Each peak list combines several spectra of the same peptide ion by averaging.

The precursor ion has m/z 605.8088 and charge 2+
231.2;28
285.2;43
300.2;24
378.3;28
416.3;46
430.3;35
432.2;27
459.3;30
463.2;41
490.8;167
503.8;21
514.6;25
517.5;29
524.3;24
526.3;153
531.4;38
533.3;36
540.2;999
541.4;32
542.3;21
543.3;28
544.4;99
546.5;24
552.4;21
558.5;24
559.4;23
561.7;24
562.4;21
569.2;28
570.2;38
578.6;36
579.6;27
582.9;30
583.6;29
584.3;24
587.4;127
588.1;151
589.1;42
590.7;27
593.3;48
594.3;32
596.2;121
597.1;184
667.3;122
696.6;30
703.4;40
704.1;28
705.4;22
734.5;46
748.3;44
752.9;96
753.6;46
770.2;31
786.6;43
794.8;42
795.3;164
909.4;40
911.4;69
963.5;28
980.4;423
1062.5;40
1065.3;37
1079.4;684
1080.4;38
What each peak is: y2+ at 231.2; y4+ at 416.3; y5+ at 544.4; y7+ at 748.3; y8+ at 911.4; b3+ at 300.2; b4+ at 463.2; b6+ at 667.3; b7+ at 795.3; b8+ at 909.4; b9+ at 980.4; b10+ at 1079.4; y5-H2O+ at 526.3; b10-NH3+ at 1062.5; precursor-H2O++ at 597.1
Proposed sequence: LGEYGFQNAVL
Assignment confidence: secure
Runners-up: n/a
Molecular formula: C56H83N13O17
Monoisotopic mass: 1209.6030 Da
Share of listed intensity explained: 42%
Backbone bonds with an ion: 7 of 10
Protein match: Albumin (Alb, P02770)
Position in protein: 422-432

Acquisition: Material from Rattus norvegicus was analysed. Note that fragmentation was by CID. Fragment tolerance: 0.5 m/z.